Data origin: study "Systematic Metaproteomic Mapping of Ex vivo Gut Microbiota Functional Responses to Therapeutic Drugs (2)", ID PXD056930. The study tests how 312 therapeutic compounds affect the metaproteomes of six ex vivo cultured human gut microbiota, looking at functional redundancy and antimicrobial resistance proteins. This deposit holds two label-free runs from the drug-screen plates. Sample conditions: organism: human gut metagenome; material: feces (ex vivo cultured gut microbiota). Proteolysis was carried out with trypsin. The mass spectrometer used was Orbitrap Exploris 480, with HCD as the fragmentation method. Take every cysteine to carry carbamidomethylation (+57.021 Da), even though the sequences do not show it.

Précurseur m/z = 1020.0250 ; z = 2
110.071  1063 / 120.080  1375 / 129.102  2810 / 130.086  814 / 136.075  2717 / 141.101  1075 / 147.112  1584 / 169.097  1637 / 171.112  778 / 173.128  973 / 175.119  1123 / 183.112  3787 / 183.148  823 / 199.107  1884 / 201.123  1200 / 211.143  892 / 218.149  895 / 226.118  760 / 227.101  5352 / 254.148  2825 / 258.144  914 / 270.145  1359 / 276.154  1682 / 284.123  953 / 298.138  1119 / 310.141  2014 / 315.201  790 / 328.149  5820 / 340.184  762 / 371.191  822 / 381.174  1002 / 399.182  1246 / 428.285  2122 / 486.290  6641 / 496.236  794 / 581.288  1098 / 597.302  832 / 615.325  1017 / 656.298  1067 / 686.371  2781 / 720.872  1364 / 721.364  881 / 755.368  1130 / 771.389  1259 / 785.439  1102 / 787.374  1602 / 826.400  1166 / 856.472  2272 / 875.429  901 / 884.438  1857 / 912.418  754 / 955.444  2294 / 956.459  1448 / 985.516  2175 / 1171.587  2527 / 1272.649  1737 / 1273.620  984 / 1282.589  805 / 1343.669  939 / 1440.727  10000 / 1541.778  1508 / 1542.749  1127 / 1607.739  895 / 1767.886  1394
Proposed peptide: VTAPETPATWEAVAEPLEK
Confidence: 99%
Could also be: -
Precursor error: +4.7 ppm; Matched intensity: 73%; Backbone bonds with an ion: 15 of 18; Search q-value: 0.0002
Fragment ions:
147.112  y1
276.154  y2
486.290  y4
615.325  y5
686.371  y6
785.439  y7
856.472  y8
985.516  y9
1171.587  y10
1272.649  y11
1343.669  y12
1440.727  y13
720.872  y13(2+)
1541.778  y14
771.389  y14(2+)
1767.886  y16
884.438  y16(2+)
201.123  b2
129.102  y1-H2O
130.086  y1-NH3
258.144  y2-H2O
875.429  y16-H2O(2+)
183.112  b2-H2O
254.148  b3-H2O
581.288  b6-H2O
173.128  a2
141.101  int. AP-CO
169.097  int. AP
171.112  int. AV
183.148  int. PL-CO
199.107  int. TP
211.143  int. PL
227.101  int. PE
270.145  int. TAP
298.138  int. APE
328.149  int. PET
340.184  int. EPL
371.191  int. TPAT
496.236  int. PETPA
656.298  int. PATWEA